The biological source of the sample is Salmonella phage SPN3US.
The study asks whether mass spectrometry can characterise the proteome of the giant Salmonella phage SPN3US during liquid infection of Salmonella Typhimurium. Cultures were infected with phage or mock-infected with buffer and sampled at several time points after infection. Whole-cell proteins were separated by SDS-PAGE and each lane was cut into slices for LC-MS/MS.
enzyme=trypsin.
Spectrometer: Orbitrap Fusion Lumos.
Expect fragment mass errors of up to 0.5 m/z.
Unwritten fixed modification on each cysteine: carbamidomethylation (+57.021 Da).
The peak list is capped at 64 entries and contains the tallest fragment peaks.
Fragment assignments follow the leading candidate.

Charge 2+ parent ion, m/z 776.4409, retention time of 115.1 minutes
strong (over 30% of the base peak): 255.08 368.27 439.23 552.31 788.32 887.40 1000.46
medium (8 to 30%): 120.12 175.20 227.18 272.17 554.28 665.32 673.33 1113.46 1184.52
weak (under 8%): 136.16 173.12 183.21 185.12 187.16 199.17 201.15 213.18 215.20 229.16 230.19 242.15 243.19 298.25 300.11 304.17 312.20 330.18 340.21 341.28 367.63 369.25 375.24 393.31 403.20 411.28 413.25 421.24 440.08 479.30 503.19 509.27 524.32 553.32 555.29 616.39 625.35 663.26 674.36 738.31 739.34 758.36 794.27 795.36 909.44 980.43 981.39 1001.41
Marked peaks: y1+ = 175.20; a2+ = 227.18; b2+ = 255.08; y2+ = 304.17; a3+ = 340.21; b3+ = 368.27; b3+ 13C = 369.25; y3+ = 375.24; a4+ = 411.28; b4-H2O+ = 421.24; b4+ = 439.23; b4+ 13C = 440.08; y4+ = 503.19; a5+ = 524.32; b5+ = 552.31; b5+ 13C = 553.32; y5+ = 616.39; b6+ = 665.32; y6+ = 673.33; y6+ 13C = 674.36; y7+ = 788.32; y8+ = 887.40; y9+ = 1000.46; y9+ 13C = 1001.41; y10+ = 1113.46; y11+ = 1184.52
Sequence: [+26.0157]-LDLALLVDGLQAER - 0.90
Error: +0.3 ppm | Intensity explained: 75% | Neutral mass: 1550.867 Da